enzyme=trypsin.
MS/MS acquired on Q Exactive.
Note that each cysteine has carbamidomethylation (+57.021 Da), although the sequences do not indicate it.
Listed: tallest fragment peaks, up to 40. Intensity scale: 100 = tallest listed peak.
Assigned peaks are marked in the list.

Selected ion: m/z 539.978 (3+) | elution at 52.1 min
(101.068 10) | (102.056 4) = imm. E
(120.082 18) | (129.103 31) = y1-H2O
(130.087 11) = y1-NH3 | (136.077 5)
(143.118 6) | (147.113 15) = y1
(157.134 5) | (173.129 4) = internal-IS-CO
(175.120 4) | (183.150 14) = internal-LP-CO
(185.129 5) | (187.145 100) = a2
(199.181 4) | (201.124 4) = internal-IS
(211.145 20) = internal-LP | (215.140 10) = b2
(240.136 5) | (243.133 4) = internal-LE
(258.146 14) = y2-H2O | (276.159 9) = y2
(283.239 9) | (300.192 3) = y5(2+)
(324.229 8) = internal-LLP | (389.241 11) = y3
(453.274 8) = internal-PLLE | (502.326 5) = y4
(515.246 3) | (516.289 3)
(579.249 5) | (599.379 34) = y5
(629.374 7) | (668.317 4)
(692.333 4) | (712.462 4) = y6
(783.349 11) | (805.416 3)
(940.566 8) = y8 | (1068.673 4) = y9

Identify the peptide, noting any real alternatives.
TISTM(+15.99)KDLLPLLEK, near certain, 99%

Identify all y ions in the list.
y1, y2, y3, y4, y5, y6, y8 and y9.